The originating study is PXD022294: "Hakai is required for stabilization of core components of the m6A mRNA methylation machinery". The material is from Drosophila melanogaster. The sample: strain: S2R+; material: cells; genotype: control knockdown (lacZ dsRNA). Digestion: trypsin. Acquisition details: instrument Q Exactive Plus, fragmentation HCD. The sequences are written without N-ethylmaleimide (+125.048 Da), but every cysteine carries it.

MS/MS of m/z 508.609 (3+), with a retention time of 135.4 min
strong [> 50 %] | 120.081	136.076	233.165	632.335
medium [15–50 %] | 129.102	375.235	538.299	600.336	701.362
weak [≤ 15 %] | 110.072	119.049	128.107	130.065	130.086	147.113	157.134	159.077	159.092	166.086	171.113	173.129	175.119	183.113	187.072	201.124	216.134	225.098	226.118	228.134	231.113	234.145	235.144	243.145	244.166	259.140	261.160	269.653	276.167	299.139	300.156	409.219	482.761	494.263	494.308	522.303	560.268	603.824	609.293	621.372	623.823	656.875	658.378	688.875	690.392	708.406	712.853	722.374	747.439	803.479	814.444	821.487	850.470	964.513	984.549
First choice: FIGELNKLDM(+15.99)LSK
Conf.: 99%
Also possible: n/a
Chemical formula: C68H114N16O21S | Calculated monoisotopic mass: 1522.8065 Da | Intensity explained: 64% | Cleavages seen: 10 of 12 | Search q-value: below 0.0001 | Precursor neutral mass: 1522.805 Da
Ions assigned: y(1) +K at 147.113, y(2) +S at 234.145, y(4) +M(+15.99)L at 494.263, y(5) +D at 609.293, y(6) +L at 722.374, y(7) +K at 850.470, y(8) +N at 964.513, y(8)++ at 482.761, y(10)++ +EL at 603.824, y(11)++ +G at 632.335, y(12)++ +I at 688.875, b(2) +FI at 261.160, y(1)-H2O at 129.102, y(1)-NH3 at 130.086, y(2)-H2O at 216.134, y(6)-CH4SO at 658.378, y(11)-CH4SO++ at 600.336, y(11)-NH3++ at 623.823, y(12)-CH4SO++ at 656.875, a(2) at 233.165, internal GE-CO at 159.077, internal IG at 171.113, internal LS-CO at 173.129, internal LS-H2O at 183.113, internal GE at 187.072, internal LS at 201.124, internal LN at 228.134, internal NK at 243.145, internal IGE at 300.156, F immonium at 120.081